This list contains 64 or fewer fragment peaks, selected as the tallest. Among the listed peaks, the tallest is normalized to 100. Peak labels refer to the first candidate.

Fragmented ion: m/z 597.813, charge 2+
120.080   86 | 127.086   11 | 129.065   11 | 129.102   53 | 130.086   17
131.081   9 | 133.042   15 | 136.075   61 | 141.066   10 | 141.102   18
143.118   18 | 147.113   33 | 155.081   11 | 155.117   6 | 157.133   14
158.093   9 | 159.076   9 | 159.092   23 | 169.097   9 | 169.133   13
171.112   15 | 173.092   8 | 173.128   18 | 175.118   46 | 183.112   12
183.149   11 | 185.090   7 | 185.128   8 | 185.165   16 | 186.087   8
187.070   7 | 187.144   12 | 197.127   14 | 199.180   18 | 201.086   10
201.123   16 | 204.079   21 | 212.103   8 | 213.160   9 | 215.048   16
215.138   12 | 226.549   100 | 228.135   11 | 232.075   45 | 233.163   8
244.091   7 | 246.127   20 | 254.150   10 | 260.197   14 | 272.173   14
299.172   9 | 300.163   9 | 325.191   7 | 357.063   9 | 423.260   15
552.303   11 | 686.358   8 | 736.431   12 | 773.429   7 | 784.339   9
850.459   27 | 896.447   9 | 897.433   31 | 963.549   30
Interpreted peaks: 147.113 -> y1, 260.197 -> y2, 423.260 -> y3, 552.303 -> y4, 736.431 -> y6, 850.459 -> y7, 963.549 -> y8, 232.075 -> b2, 129.102 -> y1-H2O, 130.086 -> y1-NH3, 204.079 -> a2, 299.172 -> int(LNA), 133.042 -> Imm-C(cam), 136.075 -> Imm-Y
Top candidate: AC[+57.0215]LNAIEYLK (confident)
Modifications: carbamidomethylation on C2; Theoretical neutral mass: 1193.6114 Da; Matched intensity: 32%; Bonds covered: 7 of 9; Peptide ends: one end was not made by the enzyme; Order not shown by the fragments: A1-C2, A5-I6

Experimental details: The proteins underwent trypsin digestion. The fragmentation method was HCD, and the measurements were made on Orbitrap Exploris 480.